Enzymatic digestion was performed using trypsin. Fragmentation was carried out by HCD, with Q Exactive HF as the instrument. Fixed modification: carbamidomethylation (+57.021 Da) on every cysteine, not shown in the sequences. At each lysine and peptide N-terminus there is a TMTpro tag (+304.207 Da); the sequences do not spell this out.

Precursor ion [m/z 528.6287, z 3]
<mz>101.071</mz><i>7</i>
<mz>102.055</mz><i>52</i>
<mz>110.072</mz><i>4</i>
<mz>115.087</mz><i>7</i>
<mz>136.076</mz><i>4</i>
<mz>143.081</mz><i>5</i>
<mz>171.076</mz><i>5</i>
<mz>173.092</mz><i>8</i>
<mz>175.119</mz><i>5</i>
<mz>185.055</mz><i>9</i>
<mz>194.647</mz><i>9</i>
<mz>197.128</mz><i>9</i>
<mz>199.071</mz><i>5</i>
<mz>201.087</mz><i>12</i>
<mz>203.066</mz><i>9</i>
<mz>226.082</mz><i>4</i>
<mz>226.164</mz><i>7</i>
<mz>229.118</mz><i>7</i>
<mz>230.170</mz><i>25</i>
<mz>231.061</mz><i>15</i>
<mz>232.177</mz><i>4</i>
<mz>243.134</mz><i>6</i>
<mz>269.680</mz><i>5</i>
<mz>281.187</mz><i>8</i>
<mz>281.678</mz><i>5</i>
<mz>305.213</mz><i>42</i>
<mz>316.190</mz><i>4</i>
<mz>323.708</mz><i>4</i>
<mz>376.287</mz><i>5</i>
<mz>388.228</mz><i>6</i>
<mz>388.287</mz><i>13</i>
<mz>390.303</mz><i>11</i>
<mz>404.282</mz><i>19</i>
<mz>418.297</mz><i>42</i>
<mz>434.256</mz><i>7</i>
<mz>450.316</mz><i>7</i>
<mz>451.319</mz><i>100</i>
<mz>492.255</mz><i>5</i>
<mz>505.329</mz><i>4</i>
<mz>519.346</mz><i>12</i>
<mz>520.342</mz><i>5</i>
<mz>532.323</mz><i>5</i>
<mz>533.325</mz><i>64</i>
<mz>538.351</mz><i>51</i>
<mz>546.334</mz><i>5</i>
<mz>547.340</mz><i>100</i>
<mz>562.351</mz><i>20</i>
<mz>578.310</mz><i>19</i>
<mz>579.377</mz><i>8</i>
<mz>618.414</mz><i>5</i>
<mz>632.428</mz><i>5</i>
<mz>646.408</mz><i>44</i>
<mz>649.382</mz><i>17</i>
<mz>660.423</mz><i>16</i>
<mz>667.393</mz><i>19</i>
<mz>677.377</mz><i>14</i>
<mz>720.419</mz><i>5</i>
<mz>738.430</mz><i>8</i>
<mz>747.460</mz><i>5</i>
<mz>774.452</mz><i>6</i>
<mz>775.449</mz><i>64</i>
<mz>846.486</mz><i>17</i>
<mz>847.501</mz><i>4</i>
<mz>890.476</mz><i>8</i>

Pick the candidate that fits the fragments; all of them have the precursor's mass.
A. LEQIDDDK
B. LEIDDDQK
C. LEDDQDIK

LEIDDDQK, choice B.

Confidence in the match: 99%
Interpreted peaks:
y1 451.319
y1++ 226.164
y2 579.377
b1 418.297
b2 547.340
b3 660.423
b4 775.449
b5 890.476
y2-NH3 562.351
y2-NH3++ 281.678
y3-NH3 677.377
a1 390.303
a2 519.346
a3 632.428
a4 747.460
int. DD-CO 203.066
int. ID 229.118
int. DD 231.061
int. EI 243.134
immonium Q 101.071
immonium E 102.055
whole tag 305.213
Probably co-isolated: VELEAAESK/3 at m/z 528.64, with b2 533.325, y2 538.351, b3 646.408, y3 667.393, y4 738.430, b5 846.486